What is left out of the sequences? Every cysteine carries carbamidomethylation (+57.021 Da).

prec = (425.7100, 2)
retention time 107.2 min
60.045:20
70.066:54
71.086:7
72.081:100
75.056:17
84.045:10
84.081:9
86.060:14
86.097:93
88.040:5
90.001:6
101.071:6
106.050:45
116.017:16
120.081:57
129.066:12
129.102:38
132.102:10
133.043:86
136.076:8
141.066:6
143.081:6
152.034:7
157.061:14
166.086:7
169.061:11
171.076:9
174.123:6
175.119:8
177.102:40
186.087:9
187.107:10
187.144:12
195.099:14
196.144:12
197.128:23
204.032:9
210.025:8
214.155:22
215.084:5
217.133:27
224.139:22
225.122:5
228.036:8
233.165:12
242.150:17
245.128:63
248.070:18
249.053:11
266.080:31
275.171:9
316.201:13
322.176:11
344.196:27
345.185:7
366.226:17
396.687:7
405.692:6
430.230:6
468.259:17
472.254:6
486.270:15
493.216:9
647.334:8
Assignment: QLPFVCS
Assignment confidence: probable
Modified residues: only the fixed ones
Elemental formula: C38H59N9O11S
Taxon: Homo sapiens
Observed mass: 849.405 Da
Order taken from the database: Q1-L2, P3-F4
What each peak is:
* 60.05 = imm(S)
* 70.07 = imm(P)
* 72.08 = imm(V)
* 84.05 = imm(Q-NH3)
* 86.10 = imm(L/I)
* 88.04 = y1-H2O
* 101.07 = a1
* 106.05 = y1
* 120.08 = imm(F)
* 133.04 = imm(C(cam))
* 214.16 = a2
* 217.13 = int PF-CO
* 224.14 = b2-H2O
* 225.12 = b2-NH3
* 242.15 = b2
* 245.13 = int PF
* 248.07 = y2-H2O
* 266.08 = y2
* 322.18 = b3-NH3
* 344.20 = int PFV
* 468.26 = b4-H2O
* 486.27 = b4

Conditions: Species: Homo sapiens. The study characterizes the extracellular matrix proteome of human gastric mucosa to find ECM remodeling linked to gastric cancer. Tissue from nine gastric adenocarcinoma patients (tumor, normal mucosa about 1 cm away and normal mucosa about 5 cm away) was decellularized and analysed by label-free quantitative proteomics. The proteins had been digested by trypsin. For these measurements the instrument was Q Exactive and fragmentation was done by HCD.